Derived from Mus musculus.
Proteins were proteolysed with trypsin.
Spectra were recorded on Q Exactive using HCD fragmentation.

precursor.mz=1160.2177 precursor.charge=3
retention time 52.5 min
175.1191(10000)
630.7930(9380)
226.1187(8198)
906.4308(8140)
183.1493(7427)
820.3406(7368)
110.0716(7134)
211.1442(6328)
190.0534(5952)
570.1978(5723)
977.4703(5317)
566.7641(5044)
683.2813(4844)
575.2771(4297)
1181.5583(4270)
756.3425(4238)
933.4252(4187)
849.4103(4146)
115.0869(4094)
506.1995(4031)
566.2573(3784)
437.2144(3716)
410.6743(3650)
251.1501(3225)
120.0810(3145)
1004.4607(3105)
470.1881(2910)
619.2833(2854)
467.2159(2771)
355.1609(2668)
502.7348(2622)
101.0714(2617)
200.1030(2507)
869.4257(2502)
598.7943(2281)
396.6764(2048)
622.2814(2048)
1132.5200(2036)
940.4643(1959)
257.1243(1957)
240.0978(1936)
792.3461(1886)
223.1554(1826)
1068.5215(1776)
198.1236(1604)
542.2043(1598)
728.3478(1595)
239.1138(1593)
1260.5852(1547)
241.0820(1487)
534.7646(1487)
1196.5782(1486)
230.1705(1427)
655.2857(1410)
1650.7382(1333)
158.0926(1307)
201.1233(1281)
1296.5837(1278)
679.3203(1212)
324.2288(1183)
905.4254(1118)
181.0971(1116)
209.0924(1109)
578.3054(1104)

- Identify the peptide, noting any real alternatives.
  [+42.0106]-M[+15.9949]DQHLHIAQQPLLSGTPQEDGFAGPSVEFDR
P(correct): 99%

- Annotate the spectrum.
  {"imm. Q": 101.0714, "imm. H": 110.0716, "imm. F": 120.0810, "y(1)-NH3": 158.0926, "y(1)": 175.1191, "internal PL-CO": 183.1493, "b(1)": 190.0534, "internal QP-CO": 198.1236, "internal AQ": 200.1030, "internal LS": 201.1233, "internal PL": 211.1442, "internal HL-CO": 223.1554, "internal QP": 226.1187, "b(2)-CH4SO": 241.0820, "internal HL": 251.1501, "internal QQ": 257.1243, "internal PLL": 324.2288, "internal PQE": 355.1609, "b(6)^2": 410.6743, "y(3)": 437.2144, "b(7)^2": 467.2159, "internal PQED": 470.1881, "b(8)^2": 502.7348, "b(4)-CH4SO": 506.1995, "a(4)": 542.2043, "y(4)": 566.2573, "b(9)^2": 566.7641, "b(4)": 570.1978, "b(5)-CH4SO": 619.2833, "b(10)-NH3^2": 622.2814, "b(10)^2": 630.7930, "a(5)": 655.2857, "b(11)^2": 679.3203, "b(5)": 683.2813, "b(6)-CH4SO": 756.3425, "a(6)": 792.3461, "b(6)": 820.3406, "y(7)": 849.4103, "b(7)-CH4SO": 869.4257, "a(7)": 905.4254, "y(8)": 906.4308, "b(7)": 933.4252, "b(8)-CH4SO": 940.4643, "y(9)": 977.4703, "b(8)": 1004.4607, "b(9)-CH4SO": 1068.5215, "b(9)": 1132.5200, "y(11)": 1181.5583, "b(10)-CH4SO": 1196.5782, "b(10)": 1260.5852, "y(12)": 1296.5837, "y(15)": 1650.7382}

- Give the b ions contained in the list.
  b1, b4, b5, b6, b7, b8, b9, b10 and b11.